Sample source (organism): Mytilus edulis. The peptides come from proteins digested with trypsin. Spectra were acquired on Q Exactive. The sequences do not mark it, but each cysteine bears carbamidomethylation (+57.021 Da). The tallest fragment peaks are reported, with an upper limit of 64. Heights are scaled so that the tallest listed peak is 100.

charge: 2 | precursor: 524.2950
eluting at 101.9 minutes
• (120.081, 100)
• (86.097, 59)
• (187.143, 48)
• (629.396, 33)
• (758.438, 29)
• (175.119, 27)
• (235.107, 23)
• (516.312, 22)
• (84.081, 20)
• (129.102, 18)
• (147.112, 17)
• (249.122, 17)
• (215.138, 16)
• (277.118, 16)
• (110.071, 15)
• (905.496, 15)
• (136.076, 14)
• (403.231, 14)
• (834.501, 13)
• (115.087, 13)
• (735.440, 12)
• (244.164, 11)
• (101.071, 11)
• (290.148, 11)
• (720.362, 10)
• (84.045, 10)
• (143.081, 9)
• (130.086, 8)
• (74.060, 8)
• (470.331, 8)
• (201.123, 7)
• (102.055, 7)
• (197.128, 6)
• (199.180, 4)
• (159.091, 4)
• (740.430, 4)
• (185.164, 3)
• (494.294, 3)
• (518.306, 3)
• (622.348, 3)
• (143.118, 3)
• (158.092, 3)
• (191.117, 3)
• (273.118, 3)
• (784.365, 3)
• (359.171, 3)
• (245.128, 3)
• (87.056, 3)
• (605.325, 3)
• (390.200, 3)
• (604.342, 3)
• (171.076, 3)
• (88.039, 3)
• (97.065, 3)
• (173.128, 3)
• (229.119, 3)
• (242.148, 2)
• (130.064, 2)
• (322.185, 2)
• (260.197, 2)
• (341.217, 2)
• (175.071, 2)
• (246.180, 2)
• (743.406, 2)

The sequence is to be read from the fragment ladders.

The 2+ precursor at m/z 524.2950 corresponds to a neutral mass of 1046.575 Da.

y ladder as read from the C-terminus, with water plus a proton (19.018) as the base:
y1 175.119: +156.101 = R
y3 403.231: +228.112 = possibly D + L/I, or E + V, or M + P
y4 516.312: +113.081 = L/I
y5 629.396: +113.084 = L/I
y7 905.496: +276.100 = possibly E + F
What remains between the final y ion and the whole peptide (MH+)? 142.09 = a gap consistent with A + A

b ladder as read from the N-terminus, with a proton (1.007) as the base:
b2 143.081: +142.074 = a gap consistent with A + A
b3 290.148: +147.067 = F
b ion 758.438: +468.290 = residues not identified by this step
Last b -> MH+ - H2O (whole peptide): 271.13 = possibly D + R

From b 290.148, y 629.396 and the neutral mass: 129.05 = E
From b 758.438, y 403.231 and the neutral mass: 113.08 = L/I
From b 758.438, y 175.119 and the neutral mass: 115.03 = D

These steps get as far as {142.074}FELLLDR, leaving the gaps open. L stands for leucine or isoleucine, which have the same mass.

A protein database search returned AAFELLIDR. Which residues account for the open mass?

Gap 142.074 -> AA (142.074)
Peptide mass: 1046.576 Da (calculated).

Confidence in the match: 0.99
Matched peaks: 175.119: y1; 403.231: y3; 516.312: y4; 629.396: y5; 905.496: y7; 143.081: b2; 290.148: b3; 758.438: b7; 158.092: y1-NH3; 273.118: y2-NH3; 740.430: b7-H2O; 115.087: a2; 201.123: int. ID-CO; 229.119: int. ID; 249.122: int. FE-CO; 277.118: int. FE; 390.200: int. FEL; 84.045: Imm-E-H2O; 86.097: Imm-L/I; 88.039: Imm-D; 102.055: Imm-E; 120.081: Imm-F